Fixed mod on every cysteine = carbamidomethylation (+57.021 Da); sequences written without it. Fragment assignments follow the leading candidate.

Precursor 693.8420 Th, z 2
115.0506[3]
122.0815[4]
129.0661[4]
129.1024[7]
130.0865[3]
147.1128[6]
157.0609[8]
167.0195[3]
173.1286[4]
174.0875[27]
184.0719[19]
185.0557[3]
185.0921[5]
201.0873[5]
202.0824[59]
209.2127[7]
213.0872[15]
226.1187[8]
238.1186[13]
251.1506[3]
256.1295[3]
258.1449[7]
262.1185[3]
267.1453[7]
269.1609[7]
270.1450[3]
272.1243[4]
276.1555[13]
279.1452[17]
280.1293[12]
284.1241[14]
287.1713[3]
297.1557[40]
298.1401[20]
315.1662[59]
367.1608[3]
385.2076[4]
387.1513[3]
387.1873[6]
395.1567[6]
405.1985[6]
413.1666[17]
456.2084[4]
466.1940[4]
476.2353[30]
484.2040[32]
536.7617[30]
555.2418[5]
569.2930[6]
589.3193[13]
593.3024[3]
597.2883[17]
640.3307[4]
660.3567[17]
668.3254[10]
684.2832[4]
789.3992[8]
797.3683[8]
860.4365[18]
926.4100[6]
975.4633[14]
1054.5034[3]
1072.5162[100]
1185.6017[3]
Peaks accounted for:
ion	m/z
y(1)+ +K	147.1128
y(2)+ +E	276.1555
y(3)+ +E	405.1985
y(4)+ +A	476.2353
y(5)+ +I	589.3193
y(6)+ +A	660.3567
y(7)+ +E	789.3992
y(8)+ +A	860.4365
y(9)+ +D	975.4633
y(10)+ +P	1072.5162
y(10)++	536.7617
y(11)+ +L	1185.6017
y(11)++	593.3024
b(2)+ +NS	202.0824
b(3)+ +L	315.1662
y(1)-H2O+	129.1024
y(1)-NH3+	130.0865
y(2)-H2O+	258.1449
y(3)-H2O+	387.1873
y(10)-H2O+	1054.5034
b(2)-H2O+	184.0719
b(2)-NH3+	185.0557
b(3)-H2O+	297.1557
b(3)-NH3+	298.1401
a(2)+	174.0875
a(3)+	287.1713
int. PD-CO	185.0921
int. AE	201.0873
int. PD	213.0872
int. AEA	272.1243
int. PDA	284.1241
int. AEAI	385.2076
int. DAEA	387.1513
int. PDAE	413.1666
int. PDAEA	484.2040
int. PDAEAI	597.2883
Call: NSLPDAEAIAEEK
How sure: almost certain
Not ruled out: none in contention
Mods: none; Molecular formula: C58H95N15O24; Bond coverage: 11 of 12; Source protein: Thymosin beta (BOX15_Mlig018236g1, A0A267EH22)

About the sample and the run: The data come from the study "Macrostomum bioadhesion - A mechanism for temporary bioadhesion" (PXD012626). Taxonomy: Macrostomum lignano. Conditions of this sample: strain: DV1. Proteins were digested with trypsin. MS instrument: Q Exactive | fragmentation: HCD.